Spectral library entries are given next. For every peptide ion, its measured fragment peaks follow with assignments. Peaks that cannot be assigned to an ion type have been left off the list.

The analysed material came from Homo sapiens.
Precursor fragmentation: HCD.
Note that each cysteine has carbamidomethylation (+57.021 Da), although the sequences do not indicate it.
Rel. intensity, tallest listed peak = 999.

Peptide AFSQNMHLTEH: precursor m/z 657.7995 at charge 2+
(1159.524 110) b10
(1141.506 71) b10-H2O
(1096.484 460) y9
(1079.462 76) y9-NH3
(1078.468 75) y9-H2O
(1030.476 69) b9
(1009.456 46) y8
(992.428 93) y8-NH3
(929.432 94) b8
(881.389 399) y7
(864.368 58) y7-NH3
(816.346 144) b7
(788.350 54) a7
(767.350 210) y6
(649.286 136) parent-NH3++
(648.792 98) parent-H2O++
(636.310 422) y5
(622.279 146) y10++
(613.767 64) y10-NH3++
(548.746 546) y9++
(540.231 76) y9-NH3++
(539.741 118) y9-H2O++
(505.230 65) y8++
(499.251 258) y4
(496.717 185) y8-NH3++
(496.230 144) int. NMHL
(481.240 135) y4-H2O
(441.198 76) y7++
(386.167 322) y3
(383.149 53) int. NMH
(368.155 43) y3-H2O
(330.140 97) int. SQN
(306.145 65) b3
(288.134 83) b3-H2O
(285.119 164) y2
(267.109 133) y2-H2O
(251.150 79) int. HL
(219.113 414) b2
(216.098 153) int. SQ
(191.118 945) a2
(156.077 999) y1
(120.081 645) imm. F
(110.072 449) imm. H
Assignment confidence: almost certain, 99%

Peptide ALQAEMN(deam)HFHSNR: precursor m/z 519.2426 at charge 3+
(1172.497 51) y9
(912.409 298) y7
(797.383 323) y6
(686.298 84) y11++
(677.788 456) y11-NH3++
(677.295 170) y11-H2O++
(660.325 551) y5
(622.269 457) y10++
(613.264 239) y10-H2O++
(586.751 123) y9++
(577.745 223) y9-H2O++
(513.724 90) b9-NH3++
(456.708 389) y7++
(447.703 166) y7-H2O++
(399.195 585) y6++
(384.135 43) int. MN(deam)H
(376.195 365) y3
(330.665 54) y5++
(329.146 92) int. QAE
(313.188 147) b3
(311.136 55) int. QAE-H2O
(289.163 71) y2
(285.136 76) int. HF
(242.151 82) int. LQ
(225.099 86) int. HS
(201.088 117) int. AE
(200.104 94) int. QA
(185.129 340) b2
(183.077 84) int. AE-H2O
(175.120 102) y1
(173.093 64) int. AE-CO
(172.109 64) int. QA-CO
(157.134 999) a2
(110.072 86) imm. H
Assignment confidence: almost certain, 99%

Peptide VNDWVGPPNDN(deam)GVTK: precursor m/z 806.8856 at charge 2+
(1284.614 29) y12
(1098.545 295) y11
(999.476 999) y10
(981.464 81) y10-H2O
(942.455 598) y9
(924.445 109) y9-H2O
(845.403 124) y8
(748.348 29) y7
(614.297 59) b5
(539.210 36) int. PPNDN(deam)
(519.279 155) y5
(515.226 183) b4
(498.195 29) b4-NH3
(487.230 224) a4
(471.732 35) y9++
(424.183 35) int. PPND
(416.156 182) int. NDW
(404.251 141) y4
(329.146 449) b3
(312.119 38) b3-NH3
(302.114 96) int. DW
(274.120 81) int. DW-CO
(258.146 77) int. GVT
(248.161 41) y2
(230.078 45) int. ND
(214.119 101) b2
(212.104 133) int. PN
(159.092 147) imm. W
(147.113 105) y1
(130.086 37) y1-NH3
(129.103 117) y1-H2O
Assignment confidence: almost certain, 99%

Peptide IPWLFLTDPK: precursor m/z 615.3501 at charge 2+
(1116.613 54) y9
(1019.557 143) y8
(986.537 89) b8
(833.476 163) y7
(720.393 147) y6
(657.376 81) b5
(558.808 198) y9++
(510.306 25) b4
(447.237 26) int. WLF
(397.224 205) b3
(374.243 24) int. LFL
(300.171 784) int. WL
(284.140 196) int. PW
(272.176 541) int. WL-CO
(261.159 66) int. LF
(256.145 111) int. PW-CO
(244.166 999) y2
(233.165 28) int. LF-CO
(226.155 117) y2-H2O
(215.140 28) int. LT
(211.144 121) b2
(183.150 146) a2
(159.091 152) imm. W
(147.113 268) y1
(130.087 138) y1-NH3
(129.102 300) y1-H2O
(120.081 344) imm. F
Assignment confidence: almost certain, 99%

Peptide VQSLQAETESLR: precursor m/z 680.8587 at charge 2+
(1133.584 999) y10
(1116.567 50) y10-NH3
(1115.572 44) y10-H2O
(1046.561 192) y9
(933.463 439) y8
(916.442 150) y8-NH3
(915.454 93) y8-H2O
(805.408 639) y7
(734.373 208) y6
(716.362 38) y6-H2O
(622.315 44) y11-H2O++
(605.329 269) y5
(504.283 32) y4
(410.240 40) b4-H2O
(375.236 155) y3
(329.183 38) int. QSL
(315.167 162) b3
(311.174 31) int. QSL-H2O
(298.140 25) b3-NH3
(297.156 202) b3-H2O
(288.203 27) y2
(228.135 378) b2
(216.100 22) int. QS
(211.109 307) b2-NH3
(201.125 32) int. SL
(200.140 21) a2
(183.114 23) int. SL-H2O
(175.120 95) y1
(173.129 52) int. SL-CO
Assignment confidence: almost certain, 99%